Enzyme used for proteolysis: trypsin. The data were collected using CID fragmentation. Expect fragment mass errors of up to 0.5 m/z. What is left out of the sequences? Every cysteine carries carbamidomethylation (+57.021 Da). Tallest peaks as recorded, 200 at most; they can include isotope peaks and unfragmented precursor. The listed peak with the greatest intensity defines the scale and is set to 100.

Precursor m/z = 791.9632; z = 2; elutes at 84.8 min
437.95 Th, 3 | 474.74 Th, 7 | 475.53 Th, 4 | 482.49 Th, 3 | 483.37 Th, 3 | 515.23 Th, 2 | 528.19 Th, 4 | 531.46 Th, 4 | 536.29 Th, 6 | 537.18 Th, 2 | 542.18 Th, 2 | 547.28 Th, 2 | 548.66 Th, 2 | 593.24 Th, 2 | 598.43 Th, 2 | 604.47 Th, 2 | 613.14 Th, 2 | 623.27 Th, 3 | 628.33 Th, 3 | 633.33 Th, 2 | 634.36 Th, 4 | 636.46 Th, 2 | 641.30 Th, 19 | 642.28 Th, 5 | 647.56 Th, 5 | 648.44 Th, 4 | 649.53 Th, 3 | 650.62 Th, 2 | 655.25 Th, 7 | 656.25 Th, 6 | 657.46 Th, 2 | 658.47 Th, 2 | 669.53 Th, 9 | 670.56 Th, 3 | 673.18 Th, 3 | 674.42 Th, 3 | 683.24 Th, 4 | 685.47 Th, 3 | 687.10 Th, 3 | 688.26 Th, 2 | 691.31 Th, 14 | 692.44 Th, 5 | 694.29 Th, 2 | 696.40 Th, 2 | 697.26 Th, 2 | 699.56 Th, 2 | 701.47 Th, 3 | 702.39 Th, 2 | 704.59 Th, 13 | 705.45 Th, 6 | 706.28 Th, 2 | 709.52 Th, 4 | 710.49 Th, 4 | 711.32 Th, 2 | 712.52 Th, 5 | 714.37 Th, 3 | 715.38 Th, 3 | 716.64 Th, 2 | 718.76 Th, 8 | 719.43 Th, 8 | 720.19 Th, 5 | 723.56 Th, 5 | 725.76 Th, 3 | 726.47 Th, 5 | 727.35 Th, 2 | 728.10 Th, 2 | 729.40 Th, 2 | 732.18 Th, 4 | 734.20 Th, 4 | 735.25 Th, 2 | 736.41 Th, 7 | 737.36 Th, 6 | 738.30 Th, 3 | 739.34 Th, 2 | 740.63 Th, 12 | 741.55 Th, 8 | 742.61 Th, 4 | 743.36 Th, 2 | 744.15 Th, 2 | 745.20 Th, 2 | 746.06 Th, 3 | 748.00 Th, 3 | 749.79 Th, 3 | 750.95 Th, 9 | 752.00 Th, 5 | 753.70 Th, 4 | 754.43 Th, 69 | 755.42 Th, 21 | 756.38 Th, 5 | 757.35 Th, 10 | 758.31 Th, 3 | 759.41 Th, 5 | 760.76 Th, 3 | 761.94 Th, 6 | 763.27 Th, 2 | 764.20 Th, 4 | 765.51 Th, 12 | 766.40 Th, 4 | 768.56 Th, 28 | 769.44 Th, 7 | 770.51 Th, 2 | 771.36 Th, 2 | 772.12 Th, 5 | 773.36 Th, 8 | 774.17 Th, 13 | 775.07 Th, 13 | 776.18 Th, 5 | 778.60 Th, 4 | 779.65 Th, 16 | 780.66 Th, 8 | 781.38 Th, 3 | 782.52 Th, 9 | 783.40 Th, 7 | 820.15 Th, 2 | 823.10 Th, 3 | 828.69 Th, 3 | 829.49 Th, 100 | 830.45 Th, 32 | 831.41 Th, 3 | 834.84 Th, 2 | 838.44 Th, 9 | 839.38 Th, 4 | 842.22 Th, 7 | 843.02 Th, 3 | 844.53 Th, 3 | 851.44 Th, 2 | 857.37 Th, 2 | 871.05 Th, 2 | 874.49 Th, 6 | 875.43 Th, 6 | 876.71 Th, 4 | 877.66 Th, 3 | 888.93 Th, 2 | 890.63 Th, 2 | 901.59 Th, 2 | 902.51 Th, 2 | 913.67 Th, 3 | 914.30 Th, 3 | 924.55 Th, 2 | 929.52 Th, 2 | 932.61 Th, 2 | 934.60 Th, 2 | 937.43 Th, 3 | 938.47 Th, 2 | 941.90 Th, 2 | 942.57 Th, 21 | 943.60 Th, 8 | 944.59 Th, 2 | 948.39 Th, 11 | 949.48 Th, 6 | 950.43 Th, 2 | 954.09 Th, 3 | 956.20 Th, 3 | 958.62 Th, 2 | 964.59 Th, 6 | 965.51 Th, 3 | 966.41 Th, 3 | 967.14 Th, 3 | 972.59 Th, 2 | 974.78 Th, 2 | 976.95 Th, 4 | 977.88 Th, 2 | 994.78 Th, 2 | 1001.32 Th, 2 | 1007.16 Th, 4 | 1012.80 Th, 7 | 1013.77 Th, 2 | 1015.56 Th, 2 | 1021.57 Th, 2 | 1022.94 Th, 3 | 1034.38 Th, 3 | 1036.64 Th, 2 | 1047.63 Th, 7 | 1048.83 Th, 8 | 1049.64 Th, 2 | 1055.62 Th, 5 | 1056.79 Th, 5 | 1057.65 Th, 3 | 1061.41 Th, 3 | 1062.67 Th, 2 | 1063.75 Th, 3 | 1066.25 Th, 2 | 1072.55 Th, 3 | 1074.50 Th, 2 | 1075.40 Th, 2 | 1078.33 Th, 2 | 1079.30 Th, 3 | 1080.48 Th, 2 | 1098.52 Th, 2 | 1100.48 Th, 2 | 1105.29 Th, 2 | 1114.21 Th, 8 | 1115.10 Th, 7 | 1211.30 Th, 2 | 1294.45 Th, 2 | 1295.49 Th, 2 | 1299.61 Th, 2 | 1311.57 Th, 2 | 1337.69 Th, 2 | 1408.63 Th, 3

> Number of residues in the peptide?
14 residues.

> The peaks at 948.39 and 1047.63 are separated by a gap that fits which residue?
The observed gap, 99.24, agrees with the residue mass of valine (V), 99.07.

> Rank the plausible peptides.
AIVDEILPPVFLTR [99%]

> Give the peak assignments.
536.29 (y(4)), 537.18 (y(4) M+1), 641.30 (b(6)), 642.28 (b(6) M+1), 736.41 (b(7)-18), 754.43 (b(7)), 755.42 (b(7) M+1), 829.49 (y(7)), 830.45 (y(7) M+1), 851.44 (b(8)), 924.55 (y(8)-18), 942.57 (y(8)), 943.60 (y(8) M+1), 948.39 (b(9)), 949.48 (b(9) M+1), 1047.63 (b(10)), 1055.62 (y(9))

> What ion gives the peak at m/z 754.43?
It is b(7) at m/z 754.43: the first 7 residues (AIVDEIL), charge 1+.